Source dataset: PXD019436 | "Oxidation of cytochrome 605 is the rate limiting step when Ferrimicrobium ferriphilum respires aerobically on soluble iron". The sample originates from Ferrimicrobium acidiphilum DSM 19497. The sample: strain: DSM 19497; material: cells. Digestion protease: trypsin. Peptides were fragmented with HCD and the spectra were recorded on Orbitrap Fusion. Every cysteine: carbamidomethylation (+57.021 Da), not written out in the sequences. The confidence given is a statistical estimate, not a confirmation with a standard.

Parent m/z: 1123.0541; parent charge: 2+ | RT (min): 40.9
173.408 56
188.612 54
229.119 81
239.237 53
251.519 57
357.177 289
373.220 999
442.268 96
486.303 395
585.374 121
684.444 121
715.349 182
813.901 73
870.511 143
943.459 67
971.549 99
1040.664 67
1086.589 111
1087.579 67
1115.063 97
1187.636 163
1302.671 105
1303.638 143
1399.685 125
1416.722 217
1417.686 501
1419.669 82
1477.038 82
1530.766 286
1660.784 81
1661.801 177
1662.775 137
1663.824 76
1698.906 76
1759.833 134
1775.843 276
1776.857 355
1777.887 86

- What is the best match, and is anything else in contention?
  1) DIAGINMLN(+0.98)DTDTGEVVIPTR	firm, 98%

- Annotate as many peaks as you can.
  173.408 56 none
188.612 54 none
229.119 81 b2
239.237 53 none
251.519 57 none
357.177 289 b4
373.220 999 y3
442.268 96 none
486.303 395 y4
585.374 121 y5
684.444 121 y6
715.349 182 b7
813.901 73 none
870.511 143 y8
943.459 67 b9
971.549 99 y9
1040.664 67 none
1086.589 111 y10
1087.579 67 none
1115.063 97 none
1187.636 163 y11
1302.671 105 y12
1303.638 143 none
1399.685 125 y13-H2O
1416.722 217 none
1417.686 501 y13
1419.669 82 none
1477.038 82 none
1530.766 286 y14
1660.784 81 none
1661.801 177 y15
1662.775 137 none
1663.824 76 none
1698.906 76 none
1759.833 134 b17
1775.843 276 y16
1776.857 355 y16 M+1
1777.887 86 none

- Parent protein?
  DNA polymerase III subunit beta (dnaN, A0A0D8FT37), residues 175 to 195.

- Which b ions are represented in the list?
  b2, b4, b7, b9 and b17.

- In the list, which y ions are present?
  y3, y4, y5, y6, y8, y9, y10, y11, y12, y13, y14, y15 and y16.